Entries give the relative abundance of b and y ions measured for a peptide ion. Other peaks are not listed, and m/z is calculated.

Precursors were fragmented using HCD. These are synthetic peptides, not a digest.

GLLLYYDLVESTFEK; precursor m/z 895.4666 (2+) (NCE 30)
147.1128[40] [y(1)]
171.1128[190] [b(2)]
276.1554[40] [y(2)]
284.1969[1000] [b(3)]
397.2809[200] [b(4)]
423.2238[90] [y(3)]
524.2715[90] [y(4)]
560.3442[90] [b(5)]
611.3035[250] [y(5)]
723.4076[10] [b(6)]
740.3461[270] [y(6)]
838.4345[30] [b(7)]
839.4146[220] [y(7)]
951.5186[20] [b(8)]
952.4986[160] [y(8)]
1067.5255[340] [y(9)]
1230.5889[570] [y(10)]
1393.6522[500] [y(11)]
1506.7362[130] [y(12)]
1619.8203[20] [y(13)]

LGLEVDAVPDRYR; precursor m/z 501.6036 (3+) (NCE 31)
171.1128[130] [b(2)]
175.1190[50] [y(1)]
247.6453[30] [y(3)^2]
284.1969[40] [b(3)]
353.6852[50] [y(5)^2]
413.2395[20] [b(4)]
438.7379[280] [y(7)^2]
494.2834[70] [y(3)]
496.2514[220] [y(8)^2]
545.7856[430] [y(9)^2]
610.3069[570] [y(10)^2]
666.8489[310] [y(11)^2]
695.3597[1000] [y(12)^2]
706.3631[40] [y(5)]

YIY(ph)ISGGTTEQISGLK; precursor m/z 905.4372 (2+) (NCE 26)
147.1128[80] [y(1)]
277.1547[220] [b(2)]
317.2183[30] [y(3)]
404.2504[170] [y(4)]
517.3344[30] [y(5)]
520.1843[880] [b(3)]
633.2684[340] [b(4)]
645.3930[50] [y(6)]
720.3004[190] [b(5)]
767.3635[150] [y(14)^2]
774.4356[40] [y(7)]
875.4833[110] [y(8)]
976.5309[50] [y(9)]
1033.5524[160] [y(10)]
1090.5739[480] [y(11)]
1177.6060[1000] [y(12)]
1290.6899[420] [y(13)]
1533.7196[300] [y(14)]

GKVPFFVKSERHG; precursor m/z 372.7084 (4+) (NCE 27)
186.1237[320] [b(2)]
213.0982[80] [y(2)]
271.4839[30] [y(7)^3]
285.1921[320] [b(3)]
293.1406[60] [y(5)^2]
320.5068[90] [y(8)^3]
357.1881[620] [y(6)^2]
369.1993[110] [y(3)]
382.2449[500] [b(4)]
401.8805[800] [y(10)^3]
406.7223[580] [y(7)^2]
434.9033[80] [y(11)^3]
480.2565[1000] [y(8)^2]
498.2419[90] [y(4)]
529.3133[230] [b(5)]
553.7907[530] [y(9)^2]
585.2739[810] [y(5)]
602.3171[460] [y(10)^2]
676.3817[30] [b(6)]
713.3689[520] [y(6)]
812.4373[100] [y(7)]
959.5057[20] [y(8)]

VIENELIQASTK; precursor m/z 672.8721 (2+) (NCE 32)
147.1128[100] [y(1)]
213.1598[890] [b(2)]
248.1605[140] [y(2)]
324.1898[30] [y(6)^2]
335.1925[330] [y(3)]
342.2024[130] [b(3)]
406.2296[510] [y(4)]
456.2453[70] [b(4)]
534.2882[770] [y(5)]
585.2878[130] [b(5)]
647.3723[810] [y(6)]
698.3719[40] [b(6)]
760.4564[540] [y(7)]
889.4989[260] [y(8)]
1003.5419[540] [y(9)]
1132.5845[1000] [y(10)]
1245.6685[80] [y(11)]

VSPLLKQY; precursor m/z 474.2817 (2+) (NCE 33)
182.0812[230] [y(1)]
187.1077[230] [b(2)]
310.1397[150] [y(2)]
381.2314[1000] [y(6)^2]
424.7475[40] [y(7)^2]
438.2347[220] [y(3)]
551.3188[300] [y(4)]
664.4028[160] [y(5)]
761.4556[220] [y(6)]
848.4876[30] [y(7)]

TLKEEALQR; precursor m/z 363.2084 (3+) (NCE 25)
175.1190[190] [y(1)]
208.6344[110] [y(3)^2]
215.1390[110] [b(2)]
236.6419[10] [b(4)^2]
244.1530[20] [y(4)^2]
301.1632[30] [b(5)^2]
303.1775[1000] [y(2)]
336.6818[40] [b(6)^2]
343.2340[20] [b(3)]
416.2616[750] [y(3)]
437.2431[760] [y(7)^2]
472.2766[80] [b(4)]
487.2987[280] [y(4)]
493.7851[330] [y(8)^2]
601.3192[140] [b(5)]
616.3413[200] [y(5)]
672.3563[230] [b(6)]
745.3839[490] [y(6)]
873.4789[20] [y(7)]

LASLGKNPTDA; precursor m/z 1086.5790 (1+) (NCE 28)
185.1284[20] [b(2)]
272.1605[100] [b(3)]
385.2445[60] [b(4)]
403.1823[100] [y(4)]
442.2660[100] [b(5)]
517.2253[110] [y(5)]
570.3610[270] [b(6)]
645.3203[90] [y(6)]
684.4039[1000] [b(7)]
702.3417[150] [y(7)]
781.4567[30] [b(8)]
815.4258[70] [y(8)]
882.5043[40] [b(9)]
902.4578[110] [y(9)]
973.4949[10] [y(10)]
997.5313[230] [b(10)]

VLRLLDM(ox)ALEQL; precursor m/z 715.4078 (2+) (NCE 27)
132.1019[90] [y(1)]
213.1598[40] [b(2)]
260.1605[730] [y(2)]
369.2609[160] [b(3)]
389.2031[250] [y(3)]
429.2493[280] [b(7)^2]
464.7679[870] [b(8)^2]
482.3449[60] [b(4)]
502.2871[50] [y(4)]
521.3099[370] [b(9)^2]
573.3243[30] [y(5)]
585.8312[500] [b(10)^2]
595.4290[310] [b(5)]
649.8605[140] [b(11)^2]
710.4559[230] [b(6)]
720.3597[20] [y(6)]
835.3866[20] [y(7)]
857.4913[190] [b(7)]
928.5284[820] [b(8)]
1041.6125[1000] [b(9)]
1061.5547[10] [y(9)]
1170.6552[980] [b(10)]
1217.6559[30] [y(10)]
1298.7137[80] [b(11)]

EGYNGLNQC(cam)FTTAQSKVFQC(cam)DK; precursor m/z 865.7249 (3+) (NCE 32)
147.1128[240] [y(1)]
187.0713[350] [b(2)]
262.1397[130] [y(2)]
350.1347[130] [b(3)]
422.1704[470] [y(3)]
506.2500[150] [y(8)^2]
550.2290[250] [y(4)]
570.2793[150] [y(9)^2]
605.7979[160] [y(10)^2]
656.3217[130] [y(11)^2]
697.2974[700] [y(5)]
706.8456[260] [y(12)^2]
780.3798[360] [y(13)^2]
796.3658[440] [y(6)]
860.3951[840] [y(14)^2]
924.4244[230] [y(15)^2]
981.4459[1000] [y(16)^2]
1011.4928[630] [y(8)]
1037.9879[250] [y(17)^2]
1066.4987[730] [y(18)^2]
1123.5200[650] [y(19)^2]
1139.5514[380] [y(9)]
1210.5885[370] [y(10)]
1311.6361[300] [y(11)]
1412.6838[300] [y(12)]
1559.7522[170] [y(13)]

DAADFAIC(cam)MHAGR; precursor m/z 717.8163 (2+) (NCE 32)
175.1190[90] [y(1)]
187.0713[600] [b(2)]
232.1404[180] [y(2)]
258.1085[260] [b(3)]
303.1775[260] [y(3)]
366.1574[70] [y(6)^2]
373.1354[340] [b(4)]
422.6995[70] [y(7)^2]
440.2365[330] [y(4)]
458.2180[90] [y(8)^2]
520.2038[140] [b(5)]
531.7522[150] [y(9)^2]
571.2769[440] [y(5)]
589.2657[90] [y(10)^2]
591.2409[240] [b(6)]
624.7842[90] [y(11)^2]
660.3028[40] [y(12)^2]
704.3250[40] [b(7)]
731.3076[1000] [y(6)]
844.3917[580] [y(7)]
864.3557[20] [b(8)]
915.4288[580] [y(8)]
1062.4972[360] [y(9)]
1132.4551[20] [b(10)]
1177.5242[280] [y(10)]
1203.4922[20] [b(11)]
1248.5613[120] [y(11)]

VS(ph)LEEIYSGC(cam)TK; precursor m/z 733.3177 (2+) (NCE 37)
147.1128[600] [y(1)]
248.1605[290] [y(2)]
267.0740[60] [b(2)]
408.1911[190] [y(3)]
465.2126[430] [y(4)]
552.2446[660] [y(5)]
715.3079[1000] [y(6)]
828.3920[380] [y(7)]
957.4346[370] [y(8)]
1058.4442[70] [b(9)]
1086.4772[290] [y(9)]
1199.5613[70] [y(10)]

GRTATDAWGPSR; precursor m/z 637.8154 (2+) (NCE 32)
175.1190[154] [y(1)]
214.1299[77] [b(2)]
416.2252[154] [y(4)]
602.2892[846] [b(6)]
673.3416[1000] [y(6)]
788.3686[154] [y(7)]
859.4057[231] [b(8)]
889.4163[154] [y(8)]
916.4272[154] [b(9)]
960.4534[154] [y(9)]
1061.5011[231] [y(10)]